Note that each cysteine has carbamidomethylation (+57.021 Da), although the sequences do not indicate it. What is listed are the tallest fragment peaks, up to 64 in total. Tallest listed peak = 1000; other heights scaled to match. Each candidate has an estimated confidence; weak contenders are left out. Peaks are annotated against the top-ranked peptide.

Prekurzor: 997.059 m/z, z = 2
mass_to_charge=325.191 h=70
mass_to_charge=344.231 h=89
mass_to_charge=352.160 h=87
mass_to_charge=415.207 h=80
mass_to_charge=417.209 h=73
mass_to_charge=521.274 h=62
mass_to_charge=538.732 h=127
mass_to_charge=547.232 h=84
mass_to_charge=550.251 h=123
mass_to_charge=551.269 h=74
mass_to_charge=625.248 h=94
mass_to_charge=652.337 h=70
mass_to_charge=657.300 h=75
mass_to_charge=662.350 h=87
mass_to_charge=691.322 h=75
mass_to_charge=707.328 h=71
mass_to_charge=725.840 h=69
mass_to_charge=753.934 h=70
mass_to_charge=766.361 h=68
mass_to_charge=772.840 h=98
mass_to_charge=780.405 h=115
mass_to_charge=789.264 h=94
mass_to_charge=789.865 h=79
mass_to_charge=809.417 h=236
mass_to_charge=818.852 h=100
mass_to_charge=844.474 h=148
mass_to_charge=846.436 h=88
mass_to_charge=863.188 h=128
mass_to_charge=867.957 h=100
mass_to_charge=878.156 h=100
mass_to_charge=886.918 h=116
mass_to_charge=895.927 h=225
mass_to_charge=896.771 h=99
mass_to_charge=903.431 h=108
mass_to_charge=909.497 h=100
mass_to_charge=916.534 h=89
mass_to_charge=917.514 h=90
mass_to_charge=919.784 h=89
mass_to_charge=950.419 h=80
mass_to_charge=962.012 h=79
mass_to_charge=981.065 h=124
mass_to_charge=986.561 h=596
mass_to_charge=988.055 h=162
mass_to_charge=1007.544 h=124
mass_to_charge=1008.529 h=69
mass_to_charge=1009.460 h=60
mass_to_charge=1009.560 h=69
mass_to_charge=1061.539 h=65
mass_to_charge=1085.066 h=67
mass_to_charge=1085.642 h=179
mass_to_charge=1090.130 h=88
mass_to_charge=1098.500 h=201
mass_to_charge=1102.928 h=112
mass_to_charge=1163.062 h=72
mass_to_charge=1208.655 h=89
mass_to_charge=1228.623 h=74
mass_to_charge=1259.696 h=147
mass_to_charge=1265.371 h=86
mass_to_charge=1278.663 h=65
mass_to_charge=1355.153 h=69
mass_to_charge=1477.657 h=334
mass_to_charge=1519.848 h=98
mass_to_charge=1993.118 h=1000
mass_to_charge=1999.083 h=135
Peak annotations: 844.474 -> y7, 986.561 -> y9 +AA, 1085.642 -> y10 +V, 662.350 -> b5, 809.417 -> b6 +F, 1007.544 -> b8 +VV, 867.957 -> y15-17^2, 988.055 -> parent-18^2, 1993.118 -> parent
Potential peptides:
- LKQEYFVVAATLQDVIR (confidence 90%)
Mods: none
Calculated mass: 1992.1044 Da
Explained intensity: 33%
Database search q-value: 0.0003
Protein match: Glycogen phosphorylase, liver form (Pygl, Q9ET01)
Location: 294-310
Species: Mus musculus
Order not shown by the fragments: L1-Y5, T11-R17

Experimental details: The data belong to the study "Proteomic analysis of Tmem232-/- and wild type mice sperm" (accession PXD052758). Taxonomy: Mus musculus. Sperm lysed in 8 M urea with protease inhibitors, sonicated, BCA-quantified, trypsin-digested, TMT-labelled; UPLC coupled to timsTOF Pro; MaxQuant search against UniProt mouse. Recorded for this sample: material: sperm from caudal epididymis; time: 8 weeks old; multiplexed genotypes: Tmem232 knockout and wild type. For digestion, trypsin was used. Data were collected on timsTOF Pro. Multiply charged fragments may be listed at their singly charged m/z, since the data were charge-deconvoluted.